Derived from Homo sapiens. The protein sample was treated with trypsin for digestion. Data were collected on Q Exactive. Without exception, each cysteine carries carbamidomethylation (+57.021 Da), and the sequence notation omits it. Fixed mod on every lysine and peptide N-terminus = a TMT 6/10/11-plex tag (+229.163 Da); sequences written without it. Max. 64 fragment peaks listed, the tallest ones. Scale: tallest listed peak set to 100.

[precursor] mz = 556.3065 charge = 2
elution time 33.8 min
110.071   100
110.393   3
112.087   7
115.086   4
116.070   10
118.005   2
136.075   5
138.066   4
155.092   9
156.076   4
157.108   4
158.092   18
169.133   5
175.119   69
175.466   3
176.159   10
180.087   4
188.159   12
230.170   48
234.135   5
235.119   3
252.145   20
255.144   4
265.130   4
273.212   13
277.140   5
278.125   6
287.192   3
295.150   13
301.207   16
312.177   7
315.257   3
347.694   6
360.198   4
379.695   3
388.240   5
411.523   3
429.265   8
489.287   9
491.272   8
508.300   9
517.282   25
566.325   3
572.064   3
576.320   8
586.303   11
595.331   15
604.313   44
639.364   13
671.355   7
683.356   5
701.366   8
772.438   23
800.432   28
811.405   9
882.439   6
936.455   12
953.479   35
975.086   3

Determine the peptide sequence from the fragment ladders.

Precursor: m/z 556.3065; charge: 2+; neutral mass: 1110.598 Da.

Here is the y series, read from the C-terminus and starting from water plus a proton (19.018):
y1 175.119: +156.101 = R
y2 312.177: +137.058 = H
y4 508.300: +196.123 = a gap consistent with P + V
y5 595.331: +87.031 = S
y7 811.405: +216.074 = a gap consistent with D + T, or E + S
Last y ion to MH+: 300.20 = A with the terminal +229.16

Beginning at a proton (1.007), read the b ions from the N-terminus:
b1 301.207: +300.200 = A with the terminal +229.16
b2 388.240: +87.033 = S
b3 517.282: +129.042 = E
b4 604.313: +87.031 = S
b5 701.366: +97.053 = P
b6 800.432: +99.066 = V
What remains between the final b ion and the whole peptide (MH+, less water)? 293.16 = a gap consistent with H + R

The peptide assignment is ASESPVHR, for which the calculated mass is 1110.598 Da.

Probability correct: 0.99
Interpreted peaks:
- 175.119: y1
- 312.177: y2
- 508.300: y4
- 595.331: y5
- 811.405: y7
- 301.207: b1
- 388.240: b2
- 517.282: b3
- 604.313: b4
- 701.366: b5
- 800.432: b6
- 157.108: y1-H2O
- 158.092: y1-NH3
- 295.150: y2-NH3
- 491.272: y4-NH3
- 586.303: b4-H2O
- 683.356: b5-H2O
- 273.212: a1
- 489.287: a3
- 576.320: a4
- 772.438: a6
- 110.071: imm(H)
- 112.087: imm(R-NH3)
- 230.170: whole tag